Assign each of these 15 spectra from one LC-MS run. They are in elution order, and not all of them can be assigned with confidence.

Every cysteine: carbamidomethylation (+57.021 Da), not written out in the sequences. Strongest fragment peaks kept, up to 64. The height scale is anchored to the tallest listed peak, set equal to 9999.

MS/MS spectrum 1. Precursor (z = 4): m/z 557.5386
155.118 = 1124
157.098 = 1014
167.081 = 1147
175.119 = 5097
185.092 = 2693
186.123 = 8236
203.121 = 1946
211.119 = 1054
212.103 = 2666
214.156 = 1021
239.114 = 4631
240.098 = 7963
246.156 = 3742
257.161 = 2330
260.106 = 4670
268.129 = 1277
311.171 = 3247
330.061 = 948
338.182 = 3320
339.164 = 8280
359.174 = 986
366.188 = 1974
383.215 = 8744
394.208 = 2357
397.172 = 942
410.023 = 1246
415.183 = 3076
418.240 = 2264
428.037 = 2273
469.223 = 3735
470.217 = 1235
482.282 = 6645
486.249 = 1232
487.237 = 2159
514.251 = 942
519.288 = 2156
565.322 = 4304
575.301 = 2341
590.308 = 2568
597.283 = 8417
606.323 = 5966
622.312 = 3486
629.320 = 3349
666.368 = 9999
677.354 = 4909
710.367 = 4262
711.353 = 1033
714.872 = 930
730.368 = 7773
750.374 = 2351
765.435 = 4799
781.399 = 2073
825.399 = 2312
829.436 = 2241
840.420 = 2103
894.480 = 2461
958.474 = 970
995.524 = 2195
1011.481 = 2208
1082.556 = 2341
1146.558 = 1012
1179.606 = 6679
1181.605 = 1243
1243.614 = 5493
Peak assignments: 157.098 int PS-CO, 167.081 int PS-H2O, 175.119 y1, 185.092 int PS, 186.123 int GK, 239.114 b2-H2O, 240.098 b2-NH3, 246.156 y2, 257.161 int AGK, 260.106 int MQ, 338.182 b3-H2O, 339.164 b3-NH3, 359.174 int QVM, 366.188 y3-NH3, 383.215 y3, 415.183 int PSTE, 469.223 b4-H2O, 482.282 y4, 487.237 b4, 514.251 int PSTEV, 565.322 y5-CH4SO, 590.308 y11-CH4SO^2, 597.283 b5-H2O, 622.312 y11^2, 629.320 y5, 666.368 y6-CH4SO, 677.354 y12-H2O^2, 710.367 b6-H2O, 711.353 b6-NH3, 714.872 y13^2, 730.368 y6, 750.374 y14^2, 765.435 y7-CH4SO, 781.399 b7-H2O, 829.436 y7, 894.480 y8-CH4SO, 958.474 y8, 995.524 y9-CH4SO, 1082.556 y10-CH4SO, 1146.558 y10, 1179.606 y11-CH4SO, 1243.614 y11
Putative peptide: QQVMQIAGKPSTEVTM[Oxidation]VHAR (0.99)
PTMs: oxidation on M16
Calculated mass: 2226.1249 Da
Mass error: +0.2 ppm
Order not shown by the fragments: Q1-M4, Q5-I6, G8-K9, S11-T12

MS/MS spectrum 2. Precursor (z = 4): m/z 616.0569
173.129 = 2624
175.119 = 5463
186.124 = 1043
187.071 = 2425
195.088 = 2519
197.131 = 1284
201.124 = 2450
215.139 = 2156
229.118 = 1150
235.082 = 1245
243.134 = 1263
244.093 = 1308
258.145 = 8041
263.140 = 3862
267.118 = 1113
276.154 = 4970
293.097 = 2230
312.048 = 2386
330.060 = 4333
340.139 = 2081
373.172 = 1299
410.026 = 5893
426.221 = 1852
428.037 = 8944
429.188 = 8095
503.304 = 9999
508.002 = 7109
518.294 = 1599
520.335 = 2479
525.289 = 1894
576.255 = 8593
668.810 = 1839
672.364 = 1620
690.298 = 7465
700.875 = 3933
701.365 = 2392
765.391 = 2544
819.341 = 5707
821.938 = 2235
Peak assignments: 173.129 int VT-CO, 186.124 int GK, 195.088 b2, 201.124 int VT, 215.139 int EL-CO, 243.134 int EL, 244.093 int NE, 258.145 y2-H2O, 276.154 y2, 340.139 b3-H2O, 373.172 y3-H2O, 429.188 b4, 576.255 b5, 690.298 b6, 700.875 y12^2, 765.391 y13^2, 819.341 b7, 821.938 y14^2
Putative peptide: HGYAFNELELGKREPVTEDEK (0.90)
PTMs: none
Calculated mass: 2460.1921 Da
Mass error: +2.6 ppm
Order not shown by the fragments: H1-G2, Y3-A4, L10-D19, E20-K21

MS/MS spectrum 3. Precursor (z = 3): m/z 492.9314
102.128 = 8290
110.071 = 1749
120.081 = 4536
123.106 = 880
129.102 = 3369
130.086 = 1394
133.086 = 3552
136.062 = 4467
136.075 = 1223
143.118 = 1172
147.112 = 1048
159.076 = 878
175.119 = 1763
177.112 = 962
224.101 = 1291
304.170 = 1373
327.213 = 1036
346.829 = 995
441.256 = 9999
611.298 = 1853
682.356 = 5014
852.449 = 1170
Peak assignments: 120.081 F immonium, 129.102 y1-H2O, 130.086 y1-NH3, 147.112 y1, 304.170 b6-H2O^2, 327.213 b3, 441.256 b4, 611.298 y5, 682.356 b7, 852.449 y8
Putative peptide: RGINPSGLATSFEK (0.90)
PTMs: none
Calculated mass: 1475.7732 Da
Mass error: -0.6 ppm
Order not shown by the fragments: R1-I3, P5-S6, L8-A9, T10-E13

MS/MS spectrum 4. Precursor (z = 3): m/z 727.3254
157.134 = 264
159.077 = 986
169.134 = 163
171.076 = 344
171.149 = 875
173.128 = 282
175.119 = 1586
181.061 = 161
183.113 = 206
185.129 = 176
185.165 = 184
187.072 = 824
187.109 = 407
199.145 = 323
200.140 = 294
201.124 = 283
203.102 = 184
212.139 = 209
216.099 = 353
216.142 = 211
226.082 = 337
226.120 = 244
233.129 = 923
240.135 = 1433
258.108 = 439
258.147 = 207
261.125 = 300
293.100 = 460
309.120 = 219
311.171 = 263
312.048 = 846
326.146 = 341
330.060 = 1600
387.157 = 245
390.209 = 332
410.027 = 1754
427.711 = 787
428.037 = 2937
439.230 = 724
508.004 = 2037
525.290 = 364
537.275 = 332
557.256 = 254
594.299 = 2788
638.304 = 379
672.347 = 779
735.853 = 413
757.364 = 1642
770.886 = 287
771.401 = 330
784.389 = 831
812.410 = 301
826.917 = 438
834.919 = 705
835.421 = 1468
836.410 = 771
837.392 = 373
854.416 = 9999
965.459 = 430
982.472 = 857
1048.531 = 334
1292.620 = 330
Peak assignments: 157.134 int AL-CO, 159.077 b2, 173.128 int TV-CO, 175.119 y1, 183.113 int TV-H2O, 185.129 int AL, 187.109 int VS, 201.124 int TV, 216.099 int NT, 226.120 int QP, 233.129 int PY-CO, 240.135 b3-H2O, 258.147 b3, 261.125 int PY, 390.209 y3, 427.711 y7^2, 537.275 y4, 557.256 b6-H2O, 594.299 y5, 757.364 y6, 836.410 y7-H2O, 837.392 y7-NH3, 854.416 y7, 982.472 y8
Putative peptide: GTVSTESGALS[Phospho]QQPYGFNTR (0.75); else GTVSTES[Phospho]GALSQQPYGFNTR (0.10); else GTVS[Phospho]TESGALSQQPYGFNTR (0.05); else GTVST[Phospho]ESGALSQQPYGFNTR (0.05)
Same sequence; the site is what is uncertain.

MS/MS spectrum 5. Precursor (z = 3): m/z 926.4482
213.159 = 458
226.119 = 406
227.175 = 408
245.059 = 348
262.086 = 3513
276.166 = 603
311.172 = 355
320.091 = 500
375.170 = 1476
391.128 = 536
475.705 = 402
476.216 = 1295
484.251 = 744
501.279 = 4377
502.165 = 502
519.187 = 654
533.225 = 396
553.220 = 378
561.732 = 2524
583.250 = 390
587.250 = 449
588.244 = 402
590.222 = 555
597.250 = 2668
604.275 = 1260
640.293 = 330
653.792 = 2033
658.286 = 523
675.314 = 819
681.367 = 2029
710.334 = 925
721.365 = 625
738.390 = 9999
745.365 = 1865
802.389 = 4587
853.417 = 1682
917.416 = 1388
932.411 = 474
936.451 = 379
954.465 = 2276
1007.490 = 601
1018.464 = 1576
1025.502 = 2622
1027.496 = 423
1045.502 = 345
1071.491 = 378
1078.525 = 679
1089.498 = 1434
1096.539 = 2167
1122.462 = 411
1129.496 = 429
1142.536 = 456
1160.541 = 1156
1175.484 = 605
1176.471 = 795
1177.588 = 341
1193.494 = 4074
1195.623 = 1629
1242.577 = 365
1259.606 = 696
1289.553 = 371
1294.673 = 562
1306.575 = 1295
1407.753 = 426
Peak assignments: 653.792 b11^2, 1078.525 y10-H2O, 1096.539 y10, 1242.577 y11-NH3, 1259.606 y11, 1289.553 b11-NH3, 1306.575 b11
Putative peptide: DDIMVKKNDCSVLYGFGPLFSTDR (0.60); else another sequence or form (0.40)

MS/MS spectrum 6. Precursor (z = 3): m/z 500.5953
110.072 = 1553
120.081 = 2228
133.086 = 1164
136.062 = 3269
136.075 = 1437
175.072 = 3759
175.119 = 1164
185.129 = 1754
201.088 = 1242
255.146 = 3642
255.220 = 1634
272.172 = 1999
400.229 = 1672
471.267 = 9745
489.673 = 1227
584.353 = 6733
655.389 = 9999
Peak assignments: 175.072 a2, 175.119 y1, 185.129 int LA, 201.088 int EA, 255.146 y2-NH3, 272.172 y2, 400.229 y3, 471.267 y4, 584.353 y5, 655.389 y6
Putative peptide: DSSEAELLALAQPR (0.90)
PTMs: none
Calculated mass: 1498.7627 Da
Mass error: +0.9 ppm
Order not shown by the fragments: D1-L8

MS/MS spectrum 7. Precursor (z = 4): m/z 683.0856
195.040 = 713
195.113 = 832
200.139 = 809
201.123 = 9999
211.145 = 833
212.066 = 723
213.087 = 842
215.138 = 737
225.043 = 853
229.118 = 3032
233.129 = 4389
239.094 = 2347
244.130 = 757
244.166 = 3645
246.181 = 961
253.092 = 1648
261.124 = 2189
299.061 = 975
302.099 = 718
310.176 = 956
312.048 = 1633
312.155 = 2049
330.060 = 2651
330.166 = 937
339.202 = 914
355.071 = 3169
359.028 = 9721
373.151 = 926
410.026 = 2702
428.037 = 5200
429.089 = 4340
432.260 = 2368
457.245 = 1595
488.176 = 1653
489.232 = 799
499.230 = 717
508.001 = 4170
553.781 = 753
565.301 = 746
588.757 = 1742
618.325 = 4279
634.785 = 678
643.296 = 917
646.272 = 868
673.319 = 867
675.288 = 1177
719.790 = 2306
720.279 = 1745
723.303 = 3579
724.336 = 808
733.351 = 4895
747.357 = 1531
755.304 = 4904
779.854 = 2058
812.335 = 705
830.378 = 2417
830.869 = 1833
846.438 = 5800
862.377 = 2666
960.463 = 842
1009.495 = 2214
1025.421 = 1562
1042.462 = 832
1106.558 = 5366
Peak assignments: 212.066 b2-NH3, 246.181 y2, 302.099 int DGE, 339.202 int PIQ, 373.151 int GEW, 432.260 y3, 488.176 int DGEW, 489.232 int PYID, 499.230 int VHDF, 553.781 y9^2, 618.325 y5, 634.785 b11-NH3^2, 643.296 b11^2, 733.351 y6, 846.438 y7, 1009.495 y8, 1042.462 b9, 1106.558 y9
Putative peptide: NNDTVHDFVKDPIQPYIDGEWVK (0.90)
PTMs: none
Calculated mass: 2728.3133 Da
Mass error: -0.0 ppm
Order not shown by the fragments: N1-V9, K10-D11, P12-Q14, G19-E20, V22-K23

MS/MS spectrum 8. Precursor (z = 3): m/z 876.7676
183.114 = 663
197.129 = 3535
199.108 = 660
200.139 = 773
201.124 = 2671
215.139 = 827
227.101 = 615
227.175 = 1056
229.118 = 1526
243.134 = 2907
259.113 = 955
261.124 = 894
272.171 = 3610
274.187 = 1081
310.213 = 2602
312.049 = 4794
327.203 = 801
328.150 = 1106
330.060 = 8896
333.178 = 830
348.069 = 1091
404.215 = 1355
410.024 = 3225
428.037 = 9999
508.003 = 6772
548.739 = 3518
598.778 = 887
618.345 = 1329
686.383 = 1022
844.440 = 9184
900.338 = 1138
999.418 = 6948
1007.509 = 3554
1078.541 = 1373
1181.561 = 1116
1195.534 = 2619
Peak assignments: 310.213 int PVI, 328.150 int PET, 333.178 y3, 404.215 y4, 548.739 b9^2, 618.345 y6, 844.440 y8, 999.418 b8, 1007.509 y9, 1078.541 y10, 1195.534 b10
Putative peptide: AQAEKY[Phospho]EVPVIIEAYPETLAGEK (0.90)
PTMs: phosphorylation on Y6
Calculated mass: 2627.2772 Da
Mass error: +1.4 ppm
Order not shown by the fragments: A1-V8, I11-E13, P16-E17, T18-L19, G21-K23

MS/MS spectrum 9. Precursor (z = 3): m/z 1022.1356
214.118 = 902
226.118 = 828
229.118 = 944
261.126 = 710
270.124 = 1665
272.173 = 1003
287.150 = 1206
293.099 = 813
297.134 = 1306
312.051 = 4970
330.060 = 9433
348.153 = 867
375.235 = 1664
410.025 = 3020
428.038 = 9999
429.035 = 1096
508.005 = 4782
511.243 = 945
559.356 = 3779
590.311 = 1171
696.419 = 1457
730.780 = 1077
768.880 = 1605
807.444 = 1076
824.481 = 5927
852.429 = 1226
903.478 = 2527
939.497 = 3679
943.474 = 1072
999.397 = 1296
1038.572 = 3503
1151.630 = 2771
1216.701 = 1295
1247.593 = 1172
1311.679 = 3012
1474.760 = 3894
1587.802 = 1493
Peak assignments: 287.150 a2, 297.134 b2-H2O, 375.235 y3, 559.356 y5, 696.419 y6, 730.780 b11-NH3^2, 807.444 y7-NH3, 824.481 y7, 939.497 y8, 999.397 b8-H2O, 1038.572 y9, 1311.679 y11, 1474.760 y12, 1587.802 y13
Putative peptide: QWVNMQDDYHCIYCIVDQHAITVR (0.90)
PTMs: only the fixed ones
Calculated mass: 3063.3790 Da
Mass error: +2.0 ppm
Order not shown by the fragments: Q1-C11, C14-I15, A20-I21, T22-R24

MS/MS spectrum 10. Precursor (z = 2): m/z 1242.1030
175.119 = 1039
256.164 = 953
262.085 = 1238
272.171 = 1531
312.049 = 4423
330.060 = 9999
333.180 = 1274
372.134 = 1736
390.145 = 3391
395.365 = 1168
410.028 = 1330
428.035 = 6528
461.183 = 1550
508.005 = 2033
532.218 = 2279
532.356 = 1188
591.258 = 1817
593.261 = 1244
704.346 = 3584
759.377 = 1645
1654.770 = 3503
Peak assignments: 256.164 int AAL, 262.085 b2, 333.180 y3, 372.134 b3-H2O, 390.145 b3, 461.183 b4, 532.218 b5, 591.258 y5, 704.346 y6, 1654.770 y14
Putative peptide: CTQAALALGELCYNTLLEEGEK (0.90)
PTMs: only the fixed ones
Calculated mass: 2482.1720 Da
Mass error: +7.8 ppm
Order not shown by the fragments: C1-T2, L6-L8, G9-L16, G20-K22

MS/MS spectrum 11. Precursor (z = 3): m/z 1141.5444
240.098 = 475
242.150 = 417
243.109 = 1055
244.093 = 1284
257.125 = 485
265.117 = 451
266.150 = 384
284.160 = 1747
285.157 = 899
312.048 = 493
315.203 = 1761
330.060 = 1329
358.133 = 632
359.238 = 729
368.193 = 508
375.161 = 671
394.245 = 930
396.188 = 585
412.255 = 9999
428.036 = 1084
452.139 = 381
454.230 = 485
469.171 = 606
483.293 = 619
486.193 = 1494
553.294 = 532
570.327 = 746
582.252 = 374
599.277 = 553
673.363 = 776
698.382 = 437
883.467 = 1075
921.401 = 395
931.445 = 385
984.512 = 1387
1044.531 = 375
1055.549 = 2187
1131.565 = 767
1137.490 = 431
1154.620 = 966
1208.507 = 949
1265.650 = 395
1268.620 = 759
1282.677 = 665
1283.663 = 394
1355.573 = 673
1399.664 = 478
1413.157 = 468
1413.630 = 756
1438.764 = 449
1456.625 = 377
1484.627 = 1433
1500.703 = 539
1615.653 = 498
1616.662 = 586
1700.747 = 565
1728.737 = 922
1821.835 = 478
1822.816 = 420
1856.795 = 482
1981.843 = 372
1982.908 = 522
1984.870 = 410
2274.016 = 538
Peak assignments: 242.150 y5^2, 257.125 int QQ, 265.117 a2, 266.150 int APP, 285.157 int QGV, 315.203 y3, 394.245 y4-H2O, 412.255 y4, 483.293 y5, 553.294 y6-NH3, 570.327 y6, 698.382 y7, 883.467 y9, 921.401 b7, 984.512 y10, 1055.549 y11, 1137.490 b9, 1154.620 y12, 1208.507 b10, 1265.650 y13-NH3, 1282.677 y13, 1355.573 b11, 1438.764 y15, 1456.625 a12, 1484.627 b12, 1615.653 b13, 1616.662 b13 iso1, 1700.747 a14, 1728.737 b14, 1856.795 b15, 1984.870 b16
Putative peptide: YEEEVDRESAFEMLQQGVQVATGQQSAPPAK (0.99)
PTMs: none
Calculated mass: 3421.6096 Da
Mass error: +0.5 ppm
Order not shown by the fragments: Y1-R7, E8-S9, G17-V18, G23-Q24, P29-K31

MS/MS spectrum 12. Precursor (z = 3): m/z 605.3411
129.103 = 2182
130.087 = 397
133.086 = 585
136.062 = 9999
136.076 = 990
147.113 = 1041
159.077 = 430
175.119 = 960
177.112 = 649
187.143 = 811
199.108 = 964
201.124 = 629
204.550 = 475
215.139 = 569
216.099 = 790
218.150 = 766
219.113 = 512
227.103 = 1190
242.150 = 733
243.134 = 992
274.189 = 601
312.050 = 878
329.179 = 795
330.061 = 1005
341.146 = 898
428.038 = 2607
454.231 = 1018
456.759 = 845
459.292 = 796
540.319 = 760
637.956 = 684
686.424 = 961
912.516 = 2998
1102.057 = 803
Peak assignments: 129.103 y1-H2O, 130.087 y1-NH3, 147.113 y1, 201.124 y2-NH3, 218.150 y2, 219.113 b2, 329.179 y3-NH3, 341.146 int PEN, 454.231 int LPEN, 456.759 y8^2, 459.292 y4, 686.424 y6, 912.516 y8
Putative peptide: FASQLELLPENLLQAK (0.45); else FASQIELLPENLLQAK (0.45)
Leucine and isoleucine cannot be told apart here.

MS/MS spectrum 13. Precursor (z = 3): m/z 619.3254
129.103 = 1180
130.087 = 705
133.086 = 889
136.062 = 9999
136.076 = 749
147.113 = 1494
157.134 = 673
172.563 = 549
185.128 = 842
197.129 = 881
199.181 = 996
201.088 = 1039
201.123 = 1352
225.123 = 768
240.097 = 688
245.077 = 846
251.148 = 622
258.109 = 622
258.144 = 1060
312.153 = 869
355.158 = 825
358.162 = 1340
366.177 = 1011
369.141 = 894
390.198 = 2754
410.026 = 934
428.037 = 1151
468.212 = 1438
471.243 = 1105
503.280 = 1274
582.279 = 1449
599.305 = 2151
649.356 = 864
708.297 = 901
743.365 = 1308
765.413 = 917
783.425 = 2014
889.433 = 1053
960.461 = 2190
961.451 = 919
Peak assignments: 129.103 y1-H2O, 130.087 y1-NH3, 147.113 y1, 225.123 b2-NH3, 258.144 y2-H2O, 358.162 int LDE, 390.198 y3, 468.212 b4-H2O, 471.243 int LDEI, 503.280 y4, 582.279 b5-NH3, 599.305 b5, 743.365 y6-NH3, 765.413 b7-H2O, 783.425 b7, 889.433 y7, 960.461 y8
Putative peptide: QLDEIIAIAEQELNEK (0.90)
PTMs: none
Calculated mass: 1854.9575 Da
Mass error: -1.7 ppm
Order not shown by the fragments: Q1-I5, I6-A7, E10-E12, N14-E15

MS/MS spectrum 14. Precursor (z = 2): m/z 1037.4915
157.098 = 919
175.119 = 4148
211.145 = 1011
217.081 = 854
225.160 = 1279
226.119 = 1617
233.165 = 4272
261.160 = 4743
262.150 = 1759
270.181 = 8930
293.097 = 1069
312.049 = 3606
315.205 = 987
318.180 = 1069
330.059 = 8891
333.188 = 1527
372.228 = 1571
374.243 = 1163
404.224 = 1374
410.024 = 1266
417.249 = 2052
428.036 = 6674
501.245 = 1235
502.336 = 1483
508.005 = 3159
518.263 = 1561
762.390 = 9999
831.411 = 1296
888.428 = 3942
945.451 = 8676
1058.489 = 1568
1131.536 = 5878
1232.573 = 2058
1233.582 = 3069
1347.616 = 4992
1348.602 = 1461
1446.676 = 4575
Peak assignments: 157.098 b2, 175.119 y1, 217.081 int DT, 233.165 int LF-CO, 261.160 int LF, 262.150 y2, 270.181 b3, 333.188 y3, 374.243 int LFL, 404.224 y4, 417.249 b4, 501.245 y5-NH3, 518.263 y5, 762.390 y7, 831.411 y8-H3PO4, 888.428 y9-H3PO4, 945.451 y10-H3PO4, 1131.536 y11-H3PO4, 1232.573 y12-H3PO4, 1233.582 y12-H3PO4 iso1, 1347.616 y13-H3PO4, 1446.676 y14-H3PO4
Putative peptide: GVLFLVDTWGGS[Phospho]PFNAASR (0.99)
PTMs: phosphorylation on S12
Calculated mass: 2072.9721 Da
Mass error: -1.8 ppm
Order not shown by the fragments: G1-V2, L5-S12, P13-F14

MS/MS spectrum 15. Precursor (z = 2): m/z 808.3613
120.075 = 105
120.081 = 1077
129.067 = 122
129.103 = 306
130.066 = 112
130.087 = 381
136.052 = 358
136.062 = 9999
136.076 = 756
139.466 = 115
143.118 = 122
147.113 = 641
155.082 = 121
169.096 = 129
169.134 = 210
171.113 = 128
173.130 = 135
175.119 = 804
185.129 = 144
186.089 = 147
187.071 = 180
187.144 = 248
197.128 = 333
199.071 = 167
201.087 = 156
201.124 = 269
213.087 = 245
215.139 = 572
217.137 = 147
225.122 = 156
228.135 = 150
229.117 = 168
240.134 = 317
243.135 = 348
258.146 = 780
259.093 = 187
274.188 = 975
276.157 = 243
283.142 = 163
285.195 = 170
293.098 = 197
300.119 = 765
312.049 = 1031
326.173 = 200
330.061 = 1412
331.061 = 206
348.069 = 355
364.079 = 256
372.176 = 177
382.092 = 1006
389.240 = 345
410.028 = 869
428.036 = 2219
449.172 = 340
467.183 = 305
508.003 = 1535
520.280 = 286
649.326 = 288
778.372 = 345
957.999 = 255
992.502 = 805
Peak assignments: no assignments
Putative peptide: no confident match

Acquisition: The analysed material came from Klebsiella pneumoniae. Phosphoproteomics of bacteria using a phosphopeptide enrichment protocol designed to identify over 1000 phosphopeptides from a single bacterial sample, used to define serine/threonine phosphorylation motifs. Sample conditions: extract: phosphopeptide enrichment. Protease for the digest: trypsin. Measured on TripleTOF 5600.